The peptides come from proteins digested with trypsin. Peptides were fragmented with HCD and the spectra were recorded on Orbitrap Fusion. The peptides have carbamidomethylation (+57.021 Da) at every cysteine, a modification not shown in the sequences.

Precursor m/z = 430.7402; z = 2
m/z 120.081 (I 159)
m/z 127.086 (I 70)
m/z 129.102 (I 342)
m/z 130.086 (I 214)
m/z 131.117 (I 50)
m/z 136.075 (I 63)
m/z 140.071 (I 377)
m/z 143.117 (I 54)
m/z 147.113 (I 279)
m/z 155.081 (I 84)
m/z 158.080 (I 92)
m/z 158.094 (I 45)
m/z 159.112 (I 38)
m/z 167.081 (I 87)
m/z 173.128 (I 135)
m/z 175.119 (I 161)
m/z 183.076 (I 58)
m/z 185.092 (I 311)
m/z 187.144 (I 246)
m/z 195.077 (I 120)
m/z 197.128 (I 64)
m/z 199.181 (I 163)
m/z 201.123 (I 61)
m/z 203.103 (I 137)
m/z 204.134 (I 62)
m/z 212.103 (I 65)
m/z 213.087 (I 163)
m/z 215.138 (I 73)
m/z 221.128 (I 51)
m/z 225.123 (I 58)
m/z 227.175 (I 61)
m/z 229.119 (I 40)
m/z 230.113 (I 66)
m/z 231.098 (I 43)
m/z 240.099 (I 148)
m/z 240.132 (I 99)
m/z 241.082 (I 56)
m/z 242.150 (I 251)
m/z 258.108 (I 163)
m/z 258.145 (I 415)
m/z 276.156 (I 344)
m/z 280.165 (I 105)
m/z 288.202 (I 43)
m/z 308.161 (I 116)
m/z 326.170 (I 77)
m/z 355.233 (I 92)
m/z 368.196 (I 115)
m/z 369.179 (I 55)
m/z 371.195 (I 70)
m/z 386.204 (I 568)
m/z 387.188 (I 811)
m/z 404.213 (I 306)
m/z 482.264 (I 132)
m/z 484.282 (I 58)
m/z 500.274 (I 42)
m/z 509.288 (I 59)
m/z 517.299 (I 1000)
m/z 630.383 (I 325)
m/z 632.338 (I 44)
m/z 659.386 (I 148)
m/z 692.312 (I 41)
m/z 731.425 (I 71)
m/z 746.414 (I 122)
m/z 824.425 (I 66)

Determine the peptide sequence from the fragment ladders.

With a charge of 2+, the precursor at m/z 430.7402 amounts to 859.466 Da as a neutral molecule.

y series | from C-terminus | start H2O + H+ (19.018):
y1 147.113: +128.095 = K
y2 276.156: +129.043 = E
y3 404.213: +128.057 = Q
y4 517.299: +113.086 = L/I
y5 630.383: +113.084 = L/I
y6 731.425: +101.042 = T
The whole peptide (MH+) lies 129.05 above the last y ion, matching E

The peptide assignment is ETLLQEK, for which the calculated mass is 859.465 Da. Note that the steps do not separate L from I.

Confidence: confident, 99%
Peak identities: 517.299 y4 | 387.188 y3-NH3 | 386.204 y3-H2O | 258.145 y2-H2O | 276.156 y2 | 129.102 y1-H2O | 630.383 y5 | 404.213 y3 | 147.113 y1 | 242.150 int. LQ | 187.144 int. TL-CO | 130.086 y1-NH3 | 258.108 int. QE | 199.181 int. LL-CO | 213.087 b2-H2O | 240.099 int. QE-H2O | 203.103 a2 | 355.233 int. LLQ | 326.170 b3-H2O | 215.138 int. TL | 731.425 y6 | 371.195 int. LQE | 230.113 int. QE-CO | 197.128 int. TL-H2O | 227.175 int. LL | 231.098 b2 | 500.274 y4-NH3